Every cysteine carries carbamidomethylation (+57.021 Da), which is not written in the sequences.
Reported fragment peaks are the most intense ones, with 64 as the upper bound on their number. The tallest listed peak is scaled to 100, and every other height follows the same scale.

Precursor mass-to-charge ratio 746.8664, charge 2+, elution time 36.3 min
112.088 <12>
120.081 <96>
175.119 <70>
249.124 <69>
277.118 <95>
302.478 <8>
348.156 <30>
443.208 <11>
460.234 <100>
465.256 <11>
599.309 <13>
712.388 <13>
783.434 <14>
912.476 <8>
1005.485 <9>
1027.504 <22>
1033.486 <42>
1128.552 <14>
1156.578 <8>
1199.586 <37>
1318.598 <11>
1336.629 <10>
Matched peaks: 175.119 y1 +R, 460.234 y4 +PMG, 465.256 y8++, 277.118 b2 +FE, 348.156 b3 +A, 1033.486 b9, 1318.598 b12 +PMG, 443.208 y4-NH3, 599.309 y5-NH3, 712.388 y6-NH3, 783.434 y7-NH3, 912.476 y8-NH3, 1027.504 y9-NH3, 1128.552 y10-NH3, 1199.586 y11-NH3, 249.124 a2, 112.088 imm(R-NH3), 120.081 imm(F)
Sequence: FEATDEALRPMGR
Posterior probability: 90%
Also possible: nothing close
Mods: none
Error: +2.8 ppm
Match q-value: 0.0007
Neutral mass: 1491.718 Da
Order not fixed by the main ion series: F1-E2, T4-D5, E6-R9, P10-G12

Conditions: The origin of the sample is Microbacterium sp. Recorded for this sample: strain: HG3. Digested with trypsin. Analysis was carried out on Q Exactive HF.